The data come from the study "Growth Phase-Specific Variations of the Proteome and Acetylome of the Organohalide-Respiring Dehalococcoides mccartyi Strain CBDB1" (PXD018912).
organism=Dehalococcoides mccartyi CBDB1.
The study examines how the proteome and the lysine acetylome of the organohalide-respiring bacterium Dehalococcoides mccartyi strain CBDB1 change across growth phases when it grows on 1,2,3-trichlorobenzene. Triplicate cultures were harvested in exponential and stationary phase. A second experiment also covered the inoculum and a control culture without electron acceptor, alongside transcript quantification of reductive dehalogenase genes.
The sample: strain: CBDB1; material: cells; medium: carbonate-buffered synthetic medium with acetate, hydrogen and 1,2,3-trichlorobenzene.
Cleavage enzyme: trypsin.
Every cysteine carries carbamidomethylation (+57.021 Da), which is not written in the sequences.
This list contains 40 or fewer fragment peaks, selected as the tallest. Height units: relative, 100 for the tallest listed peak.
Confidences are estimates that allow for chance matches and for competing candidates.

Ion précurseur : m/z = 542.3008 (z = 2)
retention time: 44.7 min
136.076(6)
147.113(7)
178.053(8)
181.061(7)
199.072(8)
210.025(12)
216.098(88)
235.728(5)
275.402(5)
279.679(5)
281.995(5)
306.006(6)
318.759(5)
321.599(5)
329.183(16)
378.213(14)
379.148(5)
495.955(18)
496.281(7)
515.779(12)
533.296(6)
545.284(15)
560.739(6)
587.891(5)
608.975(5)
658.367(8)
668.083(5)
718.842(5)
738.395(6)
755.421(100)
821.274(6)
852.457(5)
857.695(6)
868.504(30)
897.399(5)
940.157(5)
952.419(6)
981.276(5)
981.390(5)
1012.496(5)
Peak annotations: 755.421 y6; 216.098 b2; 868.504 y7; 329.183 b3; 545.284 y4; 378.213 y6²⁺; 658.367 y5; 199.072 b2-NH3; 147.113 y1; 738.395 y6-NH3; 533.296 precursor-H2O²⁺
Possible peptides:
#1 SQLPIHNFK	near certain, 99%
Molecular formula: C50H78N14O13; Calculated monoisotopic mass: 1082.5873 Da; Precursor error: -0.2 ppm; Matched intensity: 61%; Bonds covered: 5 of 8